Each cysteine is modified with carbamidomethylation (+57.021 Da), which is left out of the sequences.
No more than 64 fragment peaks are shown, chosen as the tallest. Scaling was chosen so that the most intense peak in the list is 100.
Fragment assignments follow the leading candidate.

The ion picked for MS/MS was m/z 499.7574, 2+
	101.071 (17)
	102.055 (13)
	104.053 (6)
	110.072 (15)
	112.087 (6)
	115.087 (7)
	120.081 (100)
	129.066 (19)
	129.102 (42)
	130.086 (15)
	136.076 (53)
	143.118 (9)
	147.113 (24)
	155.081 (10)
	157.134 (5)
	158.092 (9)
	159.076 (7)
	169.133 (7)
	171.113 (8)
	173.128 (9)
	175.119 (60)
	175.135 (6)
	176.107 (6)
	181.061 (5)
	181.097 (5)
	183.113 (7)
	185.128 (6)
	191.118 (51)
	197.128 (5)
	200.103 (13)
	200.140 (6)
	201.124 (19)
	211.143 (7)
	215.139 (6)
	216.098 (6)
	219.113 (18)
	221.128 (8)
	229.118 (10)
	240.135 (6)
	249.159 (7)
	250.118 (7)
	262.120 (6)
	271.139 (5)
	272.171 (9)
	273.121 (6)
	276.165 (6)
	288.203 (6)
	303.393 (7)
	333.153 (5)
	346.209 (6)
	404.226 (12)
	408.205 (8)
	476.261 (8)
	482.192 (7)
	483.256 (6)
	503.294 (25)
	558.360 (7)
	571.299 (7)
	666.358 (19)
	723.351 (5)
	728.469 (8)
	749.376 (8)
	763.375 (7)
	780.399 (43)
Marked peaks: 175.12 -> y1 +R, 276.17 -> y2 +T, 404.23 -> y3 +Q, 503.29 -> y4 +V, 666.36 -> y5 +Y, 780.40 -> y6 +N, 219.11 -> b2 +AF, 333.15 -> b3 +N, 723.35 -> b6 +YVQ, 158.09 -> y1-NH3, 763.38 -> y6-NH3, 191.12 -> a2, 262.12 -> int FN, 101.07 -> Q immonium, 112.09 -> R-NH3 immonium, 120.08 -> F immonium, 136.08 -> Y immonium
Top candidate: AFNYVQTR
How sure: 99%
Modified residues: none; Elemental formula: C45H67N13O13; Calculated mass: 997.4981 Da; Precursor error: +2.1 ppm; Explained intensity: 51%; Cleavages seen: 6 of 7; Protein's organism: Mus musculus; Precursor neutral mass: 997.500 Da

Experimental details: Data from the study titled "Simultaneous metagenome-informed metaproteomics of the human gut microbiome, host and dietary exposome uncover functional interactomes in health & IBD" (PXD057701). Species listed for the study: Homo sapiens and Mus musculus. Stool lysed in 5% SDS, S-trap tryptic digestion, Oasis HLB cleanup; nanoUPLC HSS T3 C18, 155 min gradient; Q Exactive HF-X data-dependent Top10 label-free acquisition. Protease used: trypsin. Precursor fragmentation: HCD.